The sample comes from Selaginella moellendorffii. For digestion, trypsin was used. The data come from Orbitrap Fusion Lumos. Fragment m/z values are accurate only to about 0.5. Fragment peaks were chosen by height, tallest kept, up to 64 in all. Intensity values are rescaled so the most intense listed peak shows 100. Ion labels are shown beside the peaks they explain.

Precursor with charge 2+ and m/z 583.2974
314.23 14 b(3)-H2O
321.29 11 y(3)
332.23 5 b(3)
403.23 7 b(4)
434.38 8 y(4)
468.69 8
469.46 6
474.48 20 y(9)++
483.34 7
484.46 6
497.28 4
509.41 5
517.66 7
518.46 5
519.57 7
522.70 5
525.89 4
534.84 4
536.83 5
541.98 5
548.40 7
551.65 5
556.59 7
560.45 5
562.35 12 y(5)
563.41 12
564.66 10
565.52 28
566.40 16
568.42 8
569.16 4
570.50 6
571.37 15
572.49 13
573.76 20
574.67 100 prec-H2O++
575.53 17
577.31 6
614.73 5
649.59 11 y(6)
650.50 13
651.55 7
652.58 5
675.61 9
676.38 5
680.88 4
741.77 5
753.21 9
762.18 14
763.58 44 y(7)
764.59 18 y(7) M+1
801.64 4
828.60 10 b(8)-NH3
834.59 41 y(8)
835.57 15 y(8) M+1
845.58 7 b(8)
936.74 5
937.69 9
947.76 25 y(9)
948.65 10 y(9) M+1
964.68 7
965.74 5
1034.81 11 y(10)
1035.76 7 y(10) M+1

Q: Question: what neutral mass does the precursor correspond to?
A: M = (m/z − 1.00728) × 2 = 1164.580 Da.

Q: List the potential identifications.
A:
- MSLANSQLSSK [99%]